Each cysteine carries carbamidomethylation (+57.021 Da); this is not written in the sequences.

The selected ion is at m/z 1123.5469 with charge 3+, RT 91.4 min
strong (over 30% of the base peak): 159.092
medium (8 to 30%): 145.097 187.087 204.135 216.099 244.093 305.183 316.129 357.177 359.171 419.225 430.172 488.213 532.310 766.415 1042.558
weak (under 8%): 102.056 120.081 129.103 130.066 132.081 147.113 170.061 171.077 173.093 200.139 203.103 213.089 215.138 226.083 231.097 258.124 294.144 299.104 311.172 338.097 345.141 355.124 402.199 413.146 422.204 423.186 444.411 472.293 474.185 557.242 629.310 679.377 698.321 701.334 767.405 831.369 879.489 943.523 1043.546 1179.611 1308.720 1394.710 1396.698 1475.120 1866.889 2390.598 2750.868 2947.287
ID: TAWENLTENELAEMQTLSQHYISFLNTGK (prob. 0.99)
Mods: none
Molecular formula: C148H226N38O50S
Error: +4.7 ppm
Share of listed intensity explained: 73%
Cleavages seen: 14 of 28
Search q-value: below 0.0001
From protein: M18 family aminopeptidase (HMPREF9195_00291, A0AA87NTB6)
Observed mass: 3367.619 Da
What each peak is:
102.056 immonium E
120.081 immonium F
129.103 y1-H2O
145.097 a2
147.113 y1
159.092 immonium W
173.093 b2
203.103 TE-CO internal
204.135 y2
213.089 TE-H2O internal
215.138 LT internal
216.099 SQ internal
226.083 EN-H2O internal
231.097 TE internal
244.093 EN internal
258.124 AW internal
305.183 y3
316.129 WE internal
345.141 TEN internal
357.177 ENL internal
359.171 b3
402.199 y4-NH3
419.225 y4
430.172 WEN internal
474.185 TENE internal
488.213 b4
532.310 y5
679.377 y6
698.321 b6-NH3
766.415 y7
879.489 y8
1042.558 y9
1179.611 y10
1394.710 y12

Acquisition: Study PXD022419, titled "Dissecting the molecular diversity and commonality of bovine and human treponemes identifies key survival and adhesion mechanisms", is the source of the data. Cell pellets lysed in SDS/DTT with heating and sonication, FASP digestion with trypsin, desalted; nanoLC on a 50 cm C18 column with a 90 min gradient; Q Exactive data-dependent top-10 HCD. Sample conditions: material: cell pellet. Protease for the digest: trypsin. Acquisition was done on Q Exactive.